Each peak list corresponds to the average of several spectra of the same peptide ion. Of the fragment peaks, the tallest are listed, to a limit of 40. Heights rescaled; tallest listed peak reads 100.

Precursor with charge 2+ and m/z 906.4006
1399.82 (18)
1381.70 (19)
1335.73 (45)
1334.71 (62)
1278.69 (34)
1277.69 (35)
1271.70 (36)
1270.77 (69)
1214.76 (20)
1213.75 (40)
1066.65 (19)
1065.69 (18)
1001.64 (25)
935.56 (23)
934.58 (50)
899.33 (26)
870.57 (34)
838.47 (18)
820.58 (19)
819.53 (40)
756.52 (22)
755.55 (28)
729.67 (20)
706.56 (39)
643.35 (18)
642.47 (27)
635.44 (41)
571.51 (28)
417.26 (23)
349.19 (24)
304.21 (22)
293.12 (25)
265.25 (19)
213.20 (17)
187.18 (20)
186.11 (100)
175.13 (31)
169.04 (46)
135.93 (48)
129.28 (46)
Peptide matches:
  GQYEGPDMDLAAM(ox)LER | confident, 99%
Elemental formula: C75H118N20O28S2
Calculated monoisotopic mass: 1810.7866 Da
Explained intensity: 47%
Annotated peaks: 175.13 = y1; 186.11 = b2; 304.21 = y2; 349.19 = b3; 417.26 = y3; 635.44 = y5; 706.56 = y6; 819.53 = y7; 820.58 = y7+i; 934.58 = y8; 935.56 = y8+i; 1065.69 = y9; 1277.69 = y11; 1278.69 = y11+i; 1334.71 = y12; 1335.73 = y12+i

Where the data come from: The sample is from Zea mays. Which fragmentation method? HCD. MS2 resolution: low (0.5 m/z tolerance).